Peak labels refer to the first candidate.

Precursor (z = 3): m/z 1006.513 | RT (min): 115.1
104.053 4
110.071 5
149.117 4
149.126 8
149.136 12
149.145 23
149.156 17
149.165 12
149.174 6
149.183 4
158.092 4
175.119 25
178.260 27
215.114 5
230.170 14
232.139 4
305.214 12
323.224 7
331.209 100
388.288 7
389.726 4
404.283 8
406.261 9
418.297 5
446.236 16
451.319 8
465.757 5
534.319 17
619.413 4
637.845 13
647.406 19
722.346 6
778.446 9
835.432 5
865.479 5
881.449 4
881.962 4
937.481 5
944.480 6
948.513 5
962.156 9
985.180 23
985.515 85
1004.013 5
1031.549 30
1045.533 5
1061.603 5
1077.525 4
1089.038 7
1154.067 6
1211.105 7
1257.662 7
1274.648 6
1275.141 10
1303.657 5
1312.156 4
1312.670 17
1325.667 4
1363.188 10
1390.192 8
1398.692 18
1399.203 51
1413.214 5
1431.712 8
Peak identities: 104.05 [imm M] | 158.09 [y1-NH3] | 175.12 [y1] | 215.11 [y2-NH3] | 232.14 [y2] | 305.21 [cleaved tag] | 331.21 [y3] | 406.26 [b1] | 446.24 [y4] | 534.32 [b2] | 619.41 [a3] | 637.85 [y11++] | 647.41 [b3] | 722.35 [y6] | 778.45 [b4] | 835.43 [y7] | 865.48 [b5] | 881.45 [y15++] | 948.51 [b6-CH4SO] | 985.18 [precursor-CH4SO+++] | 1031.55 [y9] | 1061.60 [b7-CH4SO] | 1257.66 [y11-NH3] | 1413.21 [b22-H2O++]
Peptide call: [+304.2071]-TQLMSM[+15.9949]LMMNLESRPVIFEDVGR, possible or [+304.2071]-TQLMSMLM[+15.9949]MNLESRPVIFEDVGR, unlikely
The doubt is over which residue is modified.
Organism: Mus musculus

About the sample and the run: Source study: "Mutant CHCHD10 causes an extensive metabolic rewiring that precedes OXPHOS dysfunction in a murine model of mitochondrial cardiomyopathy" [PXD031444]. Sample: Mus musculus. Sample details: material: heart. Digestion of the proteins employed trypsin. Which instrument and fragmentation? Orbitrap Fusion Lumos and HCD.